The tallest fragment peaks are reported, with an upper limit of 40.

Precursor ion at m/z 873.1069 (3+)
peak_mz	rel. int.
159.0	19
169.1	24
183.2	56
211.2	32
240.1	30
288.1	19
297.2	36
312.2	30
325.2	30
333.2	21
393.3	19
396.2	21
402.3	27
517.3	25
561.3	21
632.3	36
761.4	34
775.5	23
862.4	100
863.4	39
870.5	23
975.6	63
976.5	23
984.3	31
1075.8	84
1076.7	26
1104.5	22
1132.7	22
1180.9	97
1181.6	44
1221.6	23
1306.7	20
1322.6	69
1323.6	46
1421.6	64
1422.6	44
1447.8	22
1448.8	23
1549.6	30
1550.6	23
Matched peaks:
ion	m/z
y7	862.4
y20^2+	1180.9
y18^2+	1075.8
y12	1421.6
y8 or y16^2+	975.6
y12 13C	1422.6
y7 13C	863.4
y5	632.3
y6	761.4
b3-H2O	240.1
y13	1549.6
y3	402.3
y4	517.3
y13^2+	775.5
y13 13C	1550.6
y9	1104.5
y11	1306.7
W immonium	159.0
y2	288.1
Proposed sequence: GSLPITVTWLKDSDEITEDDNIR, probability 99%
Mods: none | Elemental formula: C113H181N29O42 | Mass error: +2.7 ppm | Matched intensity: 55% | Bond coverage: 12 of 22 | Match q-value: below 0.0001 | From protein: Titin (TTN, Q8WZ42) | Protein's organism: Homo sapiens | Neutral mass: 2616.299 Da | Order taken from the database: G1-L3, P4-I5, T6-L10, S13-D14, E15-I16, I22-R23

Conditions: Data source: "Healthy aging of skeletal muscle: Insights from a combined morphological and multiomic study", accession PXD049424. The sample was obtained from Homo sapiens. Recorded for this sample: material: skeletal muscle biopsy; clinical group: healthy (no neuromuscular disorder); extract: whole tissue protein lysate, tryptic digest. The protease used was trypsin. Acquisition: HCD on Orbitrap Fusion Lumos. MS2 resolution: low (0.5 m/z tolerance).